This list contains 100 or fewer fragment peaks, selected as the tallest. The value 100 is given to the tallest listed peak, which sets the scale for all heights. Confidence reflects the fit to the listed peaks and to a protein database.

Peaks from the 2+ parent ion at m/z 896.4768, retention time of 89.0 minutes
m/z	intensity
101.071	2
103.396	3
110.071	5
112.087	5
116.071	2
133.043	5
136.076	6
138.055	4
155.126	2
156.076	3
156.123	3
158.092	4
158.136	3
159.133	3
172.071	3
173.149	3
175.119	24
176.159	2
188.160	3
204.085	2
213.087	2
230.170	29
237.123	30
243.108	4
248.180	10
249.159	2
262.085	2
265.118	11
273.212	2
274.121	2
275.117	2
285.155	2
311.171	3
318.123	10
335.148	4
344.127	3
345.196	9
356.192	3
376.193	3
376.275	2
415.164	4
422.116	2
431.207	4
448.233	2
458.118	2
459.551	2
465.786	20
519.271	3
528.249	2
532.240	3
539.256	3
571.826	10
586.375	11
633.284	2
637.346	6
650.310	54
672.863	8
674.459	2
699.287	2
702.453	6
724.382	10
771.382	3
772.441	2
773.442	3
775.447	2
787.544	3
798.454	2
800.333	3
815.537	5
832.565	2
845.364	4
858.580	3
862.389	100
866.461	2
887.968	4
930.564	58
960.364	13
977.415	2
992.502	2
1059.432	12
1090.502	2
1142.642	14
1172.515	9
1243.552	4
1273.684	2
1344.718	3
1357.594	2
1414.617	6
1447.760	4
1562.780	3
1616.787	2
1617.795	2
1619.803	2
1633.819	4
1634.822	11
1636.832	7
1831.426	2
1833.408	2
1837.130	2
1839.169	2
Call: [TMT6plex]-DK[TMT6plex]LDPDMALC[Carbamidomethyl]R, probability 0.99
Elemental formula: C70[13C]8H132N18[15N]2O23S2
Monoisotopic mass: 1790.9425 Da
Share of listed intensity explained: 62%
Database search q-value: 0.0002
Observed mass: 1790.939 Da
Stretches of unproven order: P5-D6
Fragment assignments: y1 175.119, y2 335.148, y3 448.233, y4 519.271, y5 650.310, y7 862.389, y8 977.415, y9 1090.502, y10 1447.760, y10++ 724.382, b1 345.196, b2 702.453, b3 815.537, b4 930.564, b6 1142.642, b6++ 571.826, b7 1273.684, b7++ 637.346, b8 1344.718, b8++ 672.863, y1-NH3 158.092, y2-NH3 318.123, y3-NH3 431.207, y5-NH3 633.284, y7-NH3 845.364, a2 674.459, a3 787.544, precursor-NH3++ 887.968, internal DP 213.087, internal LC[Carbamidomethyl] 274.121, internal PDM 344.127, internal PDMA 415.164, internal PDMAL 528.249, internal K[TMT6plex]LD 586.375, imm(R-NH3) 112.087, imm(C(cam)) 133.043, whole tag 230.170

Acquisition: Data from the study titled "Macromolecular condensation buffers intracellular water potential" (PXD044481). Sample from Mus musculus. Experimental condition: material: primary lung fibroblasts; tmt channels: control, hypoosmotic, hyperosmotic, low temperature, high temperature (duplicates) mixed in one run. The peptides come from proteins digested with trypsin. Mass spectrometer Q Exactive, fragmentation HCD.